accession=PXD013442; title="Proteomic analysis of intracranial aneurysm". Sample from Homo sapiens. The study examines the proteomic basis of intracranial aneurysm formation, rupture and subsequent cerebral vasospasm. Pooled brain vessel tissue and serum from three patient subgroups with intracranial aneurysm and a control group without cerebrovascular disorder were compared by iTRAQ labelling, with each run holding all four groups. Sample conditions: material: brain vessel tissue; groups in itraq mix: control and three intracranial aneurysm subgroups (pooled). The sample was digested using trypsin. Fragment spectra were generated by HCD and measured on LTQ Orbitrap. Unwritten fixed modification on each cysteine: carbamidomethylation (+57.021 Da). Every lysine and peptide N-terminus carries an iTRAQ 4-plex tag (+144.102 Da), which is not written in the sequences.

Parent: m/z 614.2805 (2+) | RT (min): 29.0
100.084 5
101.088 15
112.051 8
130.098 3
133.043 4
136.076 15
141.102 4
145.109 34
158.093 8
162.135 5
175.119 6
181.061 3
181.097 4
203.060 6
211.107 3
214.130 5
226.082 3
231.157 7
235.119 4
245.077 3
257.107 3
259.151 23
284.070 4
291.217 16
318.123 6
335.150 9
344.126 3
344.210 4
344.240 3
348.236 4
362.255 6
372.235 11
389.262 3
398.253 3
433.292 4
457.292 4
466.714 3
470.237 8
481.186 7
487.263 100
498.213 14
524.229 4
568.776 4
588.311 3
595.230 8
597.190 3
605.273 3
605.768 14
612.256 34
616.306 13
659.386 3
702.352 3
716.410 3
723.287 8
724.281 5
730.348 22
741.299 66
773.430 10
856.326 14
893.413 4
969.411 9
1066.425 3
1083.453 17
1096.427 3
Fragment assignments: y1 +R (175.119), y2 +C (335.150), y3 +Y (498.213), y4 +N (612.256), y5 +E (741.299), y6 +D (856.326), y7 +L (969.411), b1 +N (259.151), b2 +L (372.235), b3 +D (487.263), b4 +E (616.306), b5 +N (730.348), b6 +Y (893.413), y1-NH3 (158.093), y2-NH3 (318.123), y3-NH3 (481.186), y4-NH3 (595.230), y5-H2O (723.287), b3-NH3 (470.237), a1 (231.157), a2 (344.240), a4 (588.311), a5 (702.352), p-H2O^2 (605.273), p-NH3^2 (605.768), int(DE) (245.077), immonium C(cam) (133.043), immonium Y (136.076), tag ion (145.109)
Match: NLDENYCR (near certain, 99%)
Mods: only the fixed ones; Monoisotopic mass: 1226.5472 Da; Precursor mass error: -0.6 ppm; Backbone bonds with an ion: 7 of 7; Taxon: Homo sapiens; Neutral mass: 1226.546 Da; Order not fixed by the main ion series: none